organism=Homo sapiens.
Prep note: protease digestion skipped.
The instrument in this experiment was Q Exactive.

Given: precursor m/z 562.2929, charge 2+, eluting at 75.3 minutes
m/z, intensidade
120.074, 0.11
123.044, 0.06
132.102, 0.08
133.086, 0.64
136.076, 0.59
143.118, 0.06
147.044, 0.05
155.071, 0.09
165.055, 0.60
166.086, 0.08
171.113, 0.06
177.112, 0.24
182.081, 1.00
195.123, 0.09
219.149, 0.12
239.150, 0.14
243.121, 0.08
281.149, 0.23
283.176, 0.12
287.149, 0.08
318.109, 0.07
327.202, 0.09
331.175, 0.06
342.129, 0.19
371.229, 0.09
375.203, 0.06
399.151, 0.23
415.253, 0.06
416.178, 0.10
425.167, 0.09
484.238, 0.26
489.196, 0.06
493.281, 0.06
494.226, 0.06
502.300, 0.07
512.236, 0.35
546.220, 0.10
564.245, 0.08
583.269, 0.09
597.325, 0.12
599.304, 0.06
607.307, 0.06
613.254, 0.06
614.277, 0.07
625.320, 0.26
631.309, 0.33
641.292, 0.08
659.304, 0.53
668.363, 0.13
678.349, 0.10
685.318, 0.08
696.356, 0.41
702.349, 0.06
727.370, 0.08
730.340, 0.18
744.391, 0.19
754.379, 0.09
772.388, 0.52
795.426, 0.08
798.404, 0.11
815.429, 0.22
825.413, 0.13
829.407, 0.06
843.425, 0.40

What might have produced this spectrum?
FPDEGILAVY (99%)

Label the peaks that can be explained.
immonium Y = 136.076 | y1 = 182.081 | y2 = 281.149 | internal PDE = 342.129 | internal PDEG = 399.151 | b4 = 489.196 | internal PDEGI = 512.236 | b5 = 546.220 | internal PDEGIL = 625.320 | a6 = 631.309 | b6-H2O = 641.292 | b6 = 659.304 | a7 = 744.391 | b7-H2O = 754.379 | b7 = 772.388 | a8 = 815.429 | b8-H2O = 825.413 | b8 = 843.425